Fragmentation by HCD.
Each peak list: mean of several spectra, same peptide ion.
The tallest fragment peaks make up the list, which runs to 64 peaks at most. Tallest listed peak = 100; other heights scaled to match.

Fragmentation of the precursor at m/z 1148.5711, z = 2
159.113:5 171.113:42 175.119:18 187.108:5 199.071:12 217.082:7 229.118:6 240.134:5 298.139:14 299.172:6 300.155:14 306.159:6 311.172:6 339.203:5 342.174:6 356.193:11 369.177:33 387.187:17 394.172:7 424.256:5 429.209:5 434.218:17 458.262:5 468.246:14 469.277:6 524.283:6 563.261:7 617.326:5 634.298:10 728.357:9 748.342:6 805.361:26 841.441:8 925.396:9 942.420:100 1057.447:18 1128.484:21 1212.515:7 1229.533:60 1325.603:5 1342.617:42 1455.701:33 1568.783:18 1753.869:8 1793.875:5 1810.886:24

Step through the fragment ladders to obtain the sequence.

Precursor at m/z 1148.5711 and 2+, hence neutral mass 2295.128 Da.

y ions: C-terminus first, starting mass water plus a proton (19.018):
y1 175.119: +156.101 = R
y2 306.159: +131.040 = M
y3 434.218: +128.059 = Q
y4 563.261: +129.043 = E
y5 634.298: +71.037 = A
y6 748.342: +114.044 = N
y7 805.361: +57.019 = G
y8 942.420: +137.059 = H
y9 1057.447: +115.027 = D
y10 1128.484: +71.037 = A
y11 1229.533: +101.049 = T
y12 1342.617: +113.084 = L/I
y13 1455.701: +113.084 = L/I
y14 1568.783: +113.082 = L/I
y16 1753.869: +185.086 = a gap consistent with A + N, or G + Q
y17 1810.886: +57.017 = G
From the last y ion to the whole peptide (MH+): 485.25 = a gap, left open

b series (read from the N-terminus; start 1.007, a proton):
b2 171.113: +170.106 = a gap consistent with A + V, or G + L/I
b3 300.155: +129.042 = E
b4 387.187: +87.032 = S
b 728.357: +341.170 = a gap, left open
b 841.441: +113.084 = L/I

Across the two ladders, b 387.187 to the complement of y 1810.886: 99.07 = V

What the steps support is {170.106}ESVG{185.086}LLLTADHGNAEQMR; they leave the rest open. Each L may be isoleucine.

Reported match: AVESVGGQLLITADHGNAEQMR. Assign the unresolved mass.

Gap 170.106 -> AV (170.106)
Gap 185.086 -> GQ (185.080)
Total: 2295.128 Da calculated, 2295.128 Da from the precursor.

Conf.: 0.99
Identified fragments: y8 942.420, y11 1229.533, b2 171.113, y12 1342.617, b4-18 369.177, y13 1455.701, y7 805.361, y17 1810.886, y10 1128.484, y9 1057.447, y14 1568.783, y1 175.119, y3 434.218, b4 387.187, b3 300.155, b5-18 468.246, internal-ES-18 199.071, internal-GGQL 356.193, y5 634.298, y8-17 925.396, b8 728.357, y16 1753.869, b9 841.441, internal-ES 217.082, y11-17 1212.515, y4 563.261, internal-GQL 299.172, internal-VGGQ 342.174, y6 748.342, y2 306.159, internal-VE 229.118, y17-17 1793.875, internal-SV 187.108, internal-SV-28 159.113